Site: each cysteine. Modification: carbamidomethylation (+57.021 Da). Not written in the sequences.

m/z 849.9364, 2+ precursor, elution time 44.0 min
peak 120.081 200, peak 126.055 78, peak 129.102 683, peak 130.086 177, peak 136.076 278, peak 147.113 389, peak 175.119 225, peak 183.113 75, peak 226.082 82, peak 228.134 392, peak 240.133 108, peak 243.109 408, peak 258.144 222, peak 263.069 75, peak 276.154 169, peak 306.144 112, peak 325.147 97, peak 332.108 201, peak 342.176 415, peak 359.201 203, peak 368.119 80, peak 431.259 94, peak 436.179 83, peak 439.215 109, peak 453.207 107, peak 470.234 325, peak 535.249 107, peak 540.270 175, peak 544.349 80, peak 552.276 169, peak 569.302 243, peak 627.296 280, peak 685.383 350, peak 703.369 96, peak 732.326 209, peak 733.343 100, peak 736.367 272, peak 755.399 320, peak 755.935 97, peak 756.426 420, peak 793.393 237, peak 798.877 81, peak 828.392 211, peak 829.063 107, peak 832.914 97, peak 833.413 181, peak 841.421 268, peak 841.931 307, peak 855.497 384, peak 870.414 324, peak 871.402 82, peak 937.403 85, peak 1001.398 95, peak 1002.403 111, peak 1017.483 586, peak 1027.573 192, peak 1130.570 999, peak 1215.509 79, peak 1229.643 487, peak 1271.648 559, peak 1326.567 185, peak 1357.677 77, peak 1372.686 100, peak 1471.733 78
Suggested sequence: LNNQVLFDKSTYEK - 0.99
Modifications: none | Chemical formula: C76H119N19O25 | Monoisotopic mass: 1697.8625 Da | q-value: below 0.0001 | Measured neutral mass: 1697.858 Da | Order taken from the database: none
Explained peaks:
peak 120.081 200 [imm. F], peak 126.055 78 [none], peak 129.102 683 [y1-H2O], peak 130.086 177 [y1-NH3], peak 136.076 278 [imm. Y], peak 147.113 389 [y1], peak 175.119 225 [none], peak 183.113 75 [none], peak 226.082 82 [none], peak 228.134 392 [b2], peak 240.133 108 [none], peak 243.109 408 [int(NQ)], peak 258.144 222 [y2-H2O], peak 263.069 75 [none], peak 276.154 169 [y2], peak 306.144 112 [none], peak 325.147 97 [b3-NH3], peak 332.108 201 [none], peak 342.176 415 [b3], peak 359.201 203 [none], peak 368.119 80 [none], peak 431.259 94 [none], peak 436.179 83 [none], peak 439.215 109 [y3], peak 453.207 107 [b4-NH3], peak 470.234 325 [b4], peak 535.249 107 [none], peak 540.270 175 [y4], peak 544.349 80 [none], peak 552.276 169 [b5-NH3], peak 569.302 243 [b5], peak 627.296 280 [y5], peak 685.383 350 [none], peak 703.369 96 [none], peak 732.326 209 [none], peak 733.343 100 [none], peak 736.367 272 [y12^2+], peak 755.399 320 [y6], peak 755.935 97 [none], peak 756.426 420 [none], peak 793.393 237 [y13^2+], peak 798.877 81 [none], peak 828.392 211 [none], peak 829.063 107 [none], peak 832.914 97 [none], peak 833.413 181 [none], peak 841.421 268 [p-NH3^2+], peak 841.931 307 [none], peak 855.497 384 [none], peak 870.414 324 [y7], peak 871.402 82 [none], peak 937.403 85 [none], peak 1001.398 95 [none], peak 1002.403 111 [none], peak 1017.483 586 [y8], peak 1027.573 192 [none], peak 1130.570 999 [y9], peak 1215.509 79 [none], peak 1229.643 487 [y10], peak 1271.648 559 [none], peak 1326.567 185 [none], peak 1357.677 77 [y11], peak 1372.686 100 [none], peak 1471.733 78 [y12]

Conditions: The sample comes from Nasonia vitripennis. Protease used: trypsin. Analysis was carried out on Q Exactive HF.